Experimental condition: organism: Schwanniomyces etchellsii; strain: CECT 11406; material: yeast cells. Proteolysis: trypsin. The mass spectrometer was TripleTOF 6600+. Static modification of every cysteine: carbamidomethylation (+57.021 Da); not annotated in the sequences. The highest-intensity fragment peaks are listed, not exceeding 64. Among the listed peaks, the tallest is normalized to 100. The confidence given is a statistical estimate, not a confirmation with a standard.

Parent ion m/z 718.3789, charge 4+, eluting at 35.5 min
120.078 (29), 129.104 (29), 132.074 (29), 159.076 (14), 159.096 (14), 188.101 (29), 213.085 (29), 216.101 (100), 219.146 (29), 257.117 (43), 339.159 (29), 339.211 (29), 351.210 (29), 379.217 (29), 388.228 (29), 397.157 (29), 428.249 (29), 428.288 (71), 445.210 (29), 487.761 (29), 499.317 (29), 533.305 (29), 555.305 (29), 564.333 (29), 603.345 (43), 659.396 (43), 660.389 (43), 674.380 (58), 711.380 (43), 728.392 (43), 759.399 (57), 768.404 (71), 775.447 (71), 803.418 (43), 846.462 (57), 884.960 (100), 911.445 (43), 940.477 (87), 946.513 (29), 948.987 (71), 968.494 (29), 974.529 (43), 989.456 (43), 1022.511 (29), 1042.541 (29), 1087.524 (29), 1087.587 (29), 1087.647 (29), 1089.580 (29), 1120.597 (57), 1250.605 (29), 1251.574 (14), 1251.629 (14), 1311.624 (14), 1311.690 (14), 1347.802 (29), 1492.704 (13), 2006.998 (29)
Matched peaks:
603.35	y5
803.42	y13++
884.96	y14++ +Y
948.99	y15++ +Q
674.38	b6
775.45	b7 +T
388.23	b7++
846.46	b8 +A
974.53	b9 +Q
487.76	b9++
2007.00	y16-H2O
379.22	b7-H2O++
940.48	b16-H2O++
219.15	a2
428.25	internal KGEL
120.08	imm F
Match: FVKGELTAQQYEEFINKEIETVVR
Estimated confidence: 90%
Lower-ranked matches: none in contention
Modifications: none
Molecular formula: C130H204N32O41
Monoisotopic mass: 2869.4862 Da
Precursor mass error: +0.1 ppm
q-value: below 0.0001
Measured neutral mass: 2869.486 Da